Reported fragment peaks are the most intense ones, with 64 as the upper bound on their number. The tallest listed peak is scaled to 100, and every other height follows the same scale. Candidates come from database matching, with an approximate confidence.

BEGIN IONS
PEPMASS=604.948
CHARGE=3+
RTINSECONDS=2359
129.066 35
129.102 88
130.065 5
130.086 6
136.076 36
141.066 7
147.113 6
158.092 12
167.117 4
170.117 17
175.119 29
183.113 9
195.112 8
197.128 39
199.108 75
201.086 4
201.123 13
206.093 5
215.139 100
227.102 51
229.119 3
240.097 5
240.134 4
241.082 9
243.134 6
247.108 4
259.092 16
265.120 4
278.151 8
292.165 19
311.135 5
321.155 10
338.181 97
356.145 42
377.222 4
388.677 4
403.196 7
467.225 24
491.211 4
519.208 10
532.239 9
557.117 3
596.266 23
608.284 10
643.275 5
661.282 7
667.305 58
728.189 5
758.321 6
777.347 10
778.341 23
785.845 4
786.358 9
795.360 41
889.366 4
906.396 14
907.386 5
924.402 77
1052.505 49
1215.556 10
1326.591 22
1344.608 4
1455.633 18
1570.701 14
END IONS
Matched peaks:
| m/z | ion |
|---|---|
| 175.119 | y1 |
| 338.181 | y2 |
| 467.225 | y3 |
| 596.266 | y4 |
| 667.305 | y5 |
| 795.360 | y6 |
| 924.402 | y7 |
| 1052.505 | y8 |
| 1215.556 | y9 |
| 608.284 | y9++ |
| 1344.608 | y10 |
| 1570.701 | y12 |
| 785.845 | y12++ |
| 243.134 | b2 |
| 158.092 | y1-NH3 |
| 321.155 | y2-NH3 |
| 777.347 | y6-H2O |
| 778.341 | y6-NH3 |
| 906.396 | y7-H2O |
| 907.386 | y7-NH3 |
| 1326.591 | y10-H2O |
| 1455.633 | y11-H2O |
| 215.139 | a2 |
| 199.108 | internal-PE-CO |
| 201.086 | internal-AE |
| 227.102 | internal-PE |
| 241.082 | internal-EE-H2O |
| 259.092 | internal-EE |
| 292.165 | internal-YK |
| 356.145 | internal-PEE |
| 519.208 | internal-PEEY |
| 136.076 | imm Y |
Best candidate: EIPEEYKEQAEEYR
Est. probability: 99%
Molecular formula: C79H117N19O30
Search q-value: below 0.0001
Taxon: Priestia megaterium

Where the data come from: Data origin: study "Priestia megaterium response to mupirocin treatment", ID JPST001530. Organism(s): Priestia megaterium NBRC 15308 = ATCC 14581. Sample conditions: strain: NBRC 15308 (ATCC 14581). For digestion, trypsin was used. MS instrument: Q Exactive.